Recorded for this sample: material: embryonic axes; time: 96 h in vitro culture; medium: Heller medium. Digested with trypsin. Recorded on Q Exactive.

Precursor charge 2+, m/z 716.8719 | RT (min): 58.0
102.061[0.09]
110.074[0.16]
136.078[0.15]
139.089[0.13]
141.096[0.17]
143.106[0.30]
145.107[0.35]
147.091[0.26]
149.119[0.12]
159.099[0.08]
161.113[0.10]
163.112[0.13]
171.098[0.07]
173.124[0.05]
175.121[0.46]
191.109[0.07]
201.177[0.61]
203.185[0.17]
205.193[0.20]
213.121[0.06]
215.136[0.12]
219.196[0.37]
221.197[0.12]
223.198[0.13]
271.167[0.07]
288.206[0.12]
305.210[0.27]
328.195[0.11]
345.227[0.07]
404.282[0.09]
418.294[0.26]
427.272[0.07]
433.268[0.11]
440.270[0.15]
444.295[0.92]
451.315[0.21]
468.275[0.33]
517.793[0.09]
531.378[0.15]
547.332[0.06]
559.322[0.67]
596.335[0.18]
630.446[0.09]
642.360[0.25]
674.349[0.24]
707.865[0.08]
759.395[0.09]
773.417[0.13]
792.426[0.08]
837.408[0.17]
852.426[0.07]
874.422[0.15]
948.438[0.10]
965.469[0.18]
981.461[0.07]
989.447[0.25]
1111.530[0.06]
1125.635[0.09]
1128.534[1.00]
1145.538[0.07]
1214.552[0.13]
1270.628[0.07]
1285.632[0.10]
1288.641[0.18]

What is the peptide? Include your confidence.
(itraq8)-YQYN(deam)DVGLR
Confidence in the match: 99%
Other possibilities: n/a

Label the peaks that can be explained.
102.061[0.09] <none>
110.074[0.16] <none>
136.078[0.15] <imm. Y>
139.089[0.13] <none>
141.096[0.17] <none>
143.106[0.30] <none>
145.107[0.35] <none>
147.091[0.26] <none>
149.119[0.12] <none>
159.099[0.08] <none>
161.113[0.10] <none>
163.112[0.13] <none>
171.098[0.07] <none>
173.124[0.05] <none>
175.121[0.46] <y1>
191.109[0.07] <none>
201.177[0.61] <none>
203.185[0.17] <none>
205.193[0.20] <none>
213.121[0.06] <none>
215.136[0.12] <none>
219.196[0.37] <none>
221.197[0.12] <none>
223.198[0.13] <none>
271.167[0.07] <none>
288.206[0.12] <y2>
305.210[0.27] <tag ion>
328.195[0.11] <y3-17>
345.227[0.07] <y3>
404.282[0.09] <none>
418.294[0.26] <none>
427.272[0.07] <y4-17>
433.268[0.11] <none>
440.270[0.15] <none>
444.295[0.92] <y4>
451.315[0.21] <none>
468.275[0.33] <b1>
517.793[0.09] <none>
531.378[0.15] <none>
547.332[0.06] <none>
559.322[0.67] <y5>
596.335[0.18] <b2>
630.446[0.09] <none>
642.360[0.25] <none>
674.349[0.24] <y6>
707.865[0.08] <prec-18^2>
759.395[0.09] <b3>
773.417[0.13] <none>
792.426[0.08] <none>
837.408[0.17] <y7>
852.426[0.07] <none>
874.422[0.15] <b4>
948.438[0.10] <y8-17>
965.469[0.18] <y8>
981.461[0.07] <none>
989.447[0.25] <b5>
1111.530[0.06] <none>
1125.635[0.09] <none>
1128.534[1.00] <b7-17>
1145.538[0.07] <b7>
1214.552[0.13] <none>
1270.628[0.07] <none>
1285.632[0.10] <none>
1288.641[0.18] <none>

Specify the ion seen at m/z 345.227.
m/z 345.227 is due to y3, that is, the last 3 residues (GLR), charge 1+.

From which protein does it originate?
Purple acid phosphatase (Lalb_Chr13g0301431, A0A6A4PJU0, Lupinus albus), residues 198 to 206.